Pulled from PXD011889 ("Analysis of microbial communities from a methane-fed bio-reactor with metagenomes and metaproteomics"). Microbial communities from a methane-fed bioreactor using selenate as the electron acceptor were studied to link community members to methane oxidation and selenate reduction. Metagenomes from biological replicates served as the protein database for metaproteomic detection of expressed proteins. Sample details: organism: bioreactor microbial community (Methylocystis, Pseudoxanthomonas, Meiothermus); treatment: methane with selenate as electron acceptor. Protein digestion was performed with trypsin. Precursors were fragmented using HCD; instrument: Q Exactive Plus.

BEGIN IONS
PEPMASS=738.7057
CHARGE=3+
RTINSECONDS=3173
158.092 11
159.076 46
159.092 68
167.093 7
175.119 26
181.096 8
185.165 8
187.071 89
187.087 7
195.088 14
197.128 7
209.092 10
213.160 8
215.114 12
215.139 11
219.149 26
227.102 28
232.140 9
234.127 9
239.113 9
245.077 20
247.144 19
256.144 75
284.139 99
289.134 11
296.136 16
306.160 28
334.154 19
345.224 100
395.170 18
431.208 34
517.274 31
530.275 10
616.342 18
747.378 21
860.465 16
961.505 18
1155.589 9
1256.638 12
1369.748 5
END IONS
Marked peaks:
175.12	y1
232.14	y2
345.22	y3
517.27	y5
616.34	y6
747.38	y7
860.47	y8
961.51	y9
1155.59	y11
1256.64	y12
187.07	b2
158.09	y1-NH3
215.11	y2-NH3
159.08	a2
167.09	internal GH-CO
185.17	internal VL-CO
195.09	internal GH
197.13	internal LT-H2O
209.09	internal EP-H2O
213.16	internal VL
215.14	internal LT
219.15	internal FV-CO
227.10	internal EP
239.11	internal HT
245.08	internal DE
247.14	internal FV
256.14	internal PW-CO
284.14	internal PW
296.14	internal TGH
306.16	internal WF-CO
334.15	internal WF
431.21	internal PWF
530.28	internal PWFV
159.09	Imm-W
Possible sequences:
1. ADEPWFVLTGHTLMVGDLGR: 0.99
Molecular formula: C100H152N26O29S
Share of listed intensity explained: 94%
Backbone bonds with an ion: 11 of 19
Order taken from the database: A1-D2, E3-L8, G10-H11, G16-D17